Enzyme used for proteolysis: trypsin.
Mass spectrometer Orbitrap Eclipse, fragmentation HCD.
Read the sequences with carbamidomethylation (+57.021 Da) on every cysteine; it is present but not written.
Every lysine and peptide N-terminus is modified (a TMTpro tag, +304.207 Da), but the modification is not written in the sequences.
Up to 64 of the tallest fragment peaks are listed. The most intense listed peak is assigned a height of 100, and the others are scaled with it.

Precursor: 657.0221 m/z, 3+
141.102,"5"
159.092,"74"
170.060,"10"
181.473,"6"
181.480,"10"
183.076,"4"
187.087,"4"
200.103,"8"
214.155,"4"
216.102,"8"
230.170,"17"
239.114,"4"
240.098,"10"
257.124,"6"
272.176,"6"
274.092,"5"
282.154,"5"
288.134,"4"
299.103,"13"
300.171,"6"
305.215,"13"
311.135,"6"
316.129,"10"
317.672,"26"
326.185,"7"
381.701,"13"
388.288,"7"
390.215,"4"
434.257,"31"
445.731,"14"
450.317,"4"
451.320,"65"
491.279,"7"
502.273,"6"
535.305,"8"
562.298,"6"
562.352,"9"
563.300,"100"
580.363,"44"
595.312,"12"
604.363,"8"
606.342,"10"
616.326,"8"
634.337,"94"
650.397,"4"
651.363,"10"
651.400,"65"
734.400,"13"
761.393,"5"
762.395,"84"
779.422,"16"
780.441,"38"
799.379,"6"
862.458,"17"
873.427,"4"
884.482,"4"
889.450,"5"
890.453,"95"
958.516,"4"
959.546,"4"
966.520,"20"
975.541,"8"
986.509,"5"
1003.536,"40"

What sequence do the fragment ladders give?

Precursor m/z 657.0221 at 3+ works out to 1968.044 Da neutral mass.

The y-ion series, read from the C-terminus, with a start of 19.018 (water plus a proton):
y1 451.320: +432.302 = K(+304.21)
y2 580.363: +129.043 = E
y3 651.400: +71.037 = A
y4 780.441: +129.041 = E
y5 966.520: +186.079 = W
Step from the final y ion to the whole peptide (MH+): 1002.53 = a gap (residues unknown)

b-ion series, N-terminus onward, starting at 1.007 (a proton):
b1 434.257: +433.250 = E with the terminal +304.21
b2 563.300: +129.043 = E
b3 634.337: +71.037 = A
b4 762.395: +128.058 = Q
b5 890.453: +128.058 = Q
b6 1003.536: +113.083 = L/I

Peptide: EEAQQLWEAEK | calculated mass: 1968.045 Da. Caveat: nothing in these steps tells L from I.

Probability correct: 0.99
Peak identities: imm. W = 159.092, int. AQ = 200.103, int. QQ = 257.124, int. LW-28 = 272.176, int. WE-28 = 288.134, int. LW = 300.171, intact tag = 305.215, int. WE = 316.129, b1 = 434.257, y1 = 451.320, a2 = 535.305, y2-18 = 562.352, b2 = 563.300, y2 = 580.363, a3 = 606.342, b3-18 = 616.326, b3 = 634.337, y3 = 651.400, a4 = 734.400, b4 = 762.395, y4 = 780.441, a5 = 862.458, b5-17 = 873.427, b5 = 890.453, y5 = 966.520, a6 = 975.541, b6-17 = 986.509, b6 = 1003.536